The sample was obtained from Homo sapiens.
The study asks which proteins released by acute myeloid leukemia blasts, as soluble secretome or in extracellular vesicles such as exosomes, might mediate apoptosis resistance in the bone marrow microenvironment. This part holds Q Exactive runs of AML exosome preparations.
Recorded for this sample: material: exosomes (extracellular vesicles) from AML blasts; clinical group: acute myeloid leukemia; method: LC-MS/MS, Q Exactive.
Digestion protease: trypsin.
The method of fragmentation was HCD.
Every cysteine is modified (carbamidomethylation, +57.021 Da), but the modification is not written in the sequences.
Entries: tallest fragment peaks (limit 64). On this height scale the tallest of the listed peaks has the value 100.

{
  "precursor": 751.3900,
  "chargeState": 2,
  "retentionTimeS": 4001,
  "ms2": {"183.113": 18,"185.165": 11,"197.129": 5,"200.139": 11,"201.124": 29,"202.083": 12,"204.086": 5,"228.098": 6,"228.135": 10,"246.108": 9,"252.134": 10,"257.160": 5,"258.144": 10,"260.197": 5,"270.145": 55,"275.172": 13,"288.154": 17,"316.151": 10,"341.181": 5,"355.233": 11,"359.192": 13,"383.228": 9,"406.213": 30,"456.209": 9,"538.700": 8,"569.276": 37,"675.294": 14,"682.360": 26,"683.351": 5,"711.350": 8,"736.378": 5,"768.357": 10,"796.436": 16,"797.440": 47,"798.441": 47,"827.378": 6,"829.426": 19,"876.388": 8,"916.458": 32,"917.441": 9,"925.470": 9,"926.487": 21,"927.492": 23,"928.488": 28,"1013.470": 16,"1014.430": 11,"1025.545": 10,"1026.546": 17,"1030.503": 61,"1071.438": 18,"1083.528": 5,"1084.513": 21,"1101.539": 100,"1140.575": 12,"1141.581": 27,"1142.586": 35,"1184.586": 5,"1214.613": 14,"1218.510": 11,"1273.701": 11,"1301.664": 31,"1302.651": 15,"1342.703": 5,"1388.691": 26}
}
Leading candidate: ISSIANSFLYMQK, probability 99%
Modifications: none
Chemical formula: C68H108N16O20S
Monoisotopic mass: 1500.7647 Da
Mass error: +0.5 ppm
Explained intensity: 52%
Bond coverage: 11 of 12
Organism: Homo sapiens
Residues whose order the peaks leave open: Q12-K13
Peak labels: 183.113 = b2-H2O, 201.124 = b2, 202.083 = NS internal, 257.160 = y2-H2O, 258.144 = y2-NH3, 270.145 = b3-H2O, 275.172 = y2, 288.154 = b3, 359.192 = SSIA internal, 383.228 = b4-H2O, 406.213 = y3, 569.276 = y4, 682.360 = y5, 829.426 = y6, 916.458 = y7, 1013.470 = y8-NH3, 1030.503 = y8, 1083.528 = y9-H2O, 1084.513 = y9-NH3, 1101.539 = y9, 1214.613 = y10, 1301.664 = y11, 1388.691 = y12